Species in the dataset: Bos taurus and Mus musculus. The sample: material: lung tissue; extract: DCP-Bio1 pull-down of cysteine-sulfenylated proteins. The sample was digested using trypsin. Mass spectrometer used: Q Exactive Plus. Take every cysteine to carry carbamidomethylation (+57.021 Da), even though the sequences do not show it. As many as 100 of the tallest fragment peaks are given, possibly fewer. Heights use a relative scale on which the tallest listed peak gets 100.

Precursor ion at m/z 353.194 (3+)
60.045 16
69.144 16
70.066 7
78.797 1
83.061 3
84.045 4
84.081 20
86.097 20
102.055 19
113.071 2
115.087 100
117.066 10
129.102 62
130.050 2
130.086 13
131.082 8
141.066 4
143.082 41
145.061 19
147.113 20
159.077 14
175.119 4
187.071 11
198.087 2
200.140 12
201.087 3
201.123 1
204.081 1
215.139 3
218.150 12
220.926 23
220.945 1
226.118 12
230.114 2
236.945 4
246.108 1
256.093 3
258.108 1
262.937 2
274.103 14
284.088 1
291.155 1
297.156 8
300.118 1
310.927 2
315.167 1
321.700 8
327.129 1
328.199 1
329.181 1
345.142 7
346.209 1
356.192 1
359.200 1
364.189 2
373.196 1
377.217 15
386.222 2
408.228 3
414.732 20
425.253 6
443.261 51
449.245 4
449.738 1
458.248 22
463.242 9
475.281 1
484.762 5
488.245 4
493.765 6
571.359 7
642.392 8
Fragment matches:
| m/z | ion |
|---|---|
| 147.113 | y(1) |
| 218.150 | y(2) |
| 346.209 | y(3) |
| 443.261 | y(4) |
| 571.359 | y(5) |
| 642.392 | y(6) |
| 321.700 | y(6) 2+ |
| 386.222 | y(7) 2+ |
| 414.732 | y(8) 2+ |
| 458.248 | y(9) 2+ |
| 493.765 | y(10) 2+ |
| 143.082 | b(2) |
| 230.114 | b(3) |
| 129.102 | y(1)-H2O |
| 130.086 | y(1)-NH3 |
| 200.140 | y(2)-H2O |
| 201.123 | y(2)-NH3 |
| 328.199 | y(3)-H2O |
| 329.181 | y(3)-NH3 |
| 425.253 | y(4)-H2O |
| 377.217 | y(7)-H2O 2+ |
| 449.245 | y(9)-H2O 2+ |
| 449.738 | y(9)-NH3 2+ |
| 484.762 | y(10)-H2O 2+ |
| 115.087 | a(2) |
| 117.066 | internal-SG-CO |
| 131.082 | internal-AS-CO |
| 141.066 | internal-AS-H2O |
| 145.061 | internal-SG |
| 159.077 | internal-AS |
| 187.071 | internal-GE |
| 201.087 | internal-EA |
| 226.118 | internal-PQ |
| 256.093 | internal-SGE-H2O |
| 258.108 | internal-GEA |
| 274.103 | internal-SGE |
| 297.156 | internal-PQA |
| 345.142 | internal-ASGE |
| 60.045 | imm. S |
| 70.066 | imm. P |
| 84.045 | imm. E-H2O |
| 84.081 | imm. K-NH3 |
| 102.055 | imm. E |
Putative IDs:
- AASGEAKPQAK (almost certain)
Modifications: none; Formula: C44H76N14O16; Backbone bonds with an ion: 10 of 10; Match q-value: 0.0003; Protein: Histone H1.2 (H1-2, P15864); Position in protein: 111-121; Taxon: Mus musculus; Neutral mass: 1056.560 Da; Order not shown by the fragments: none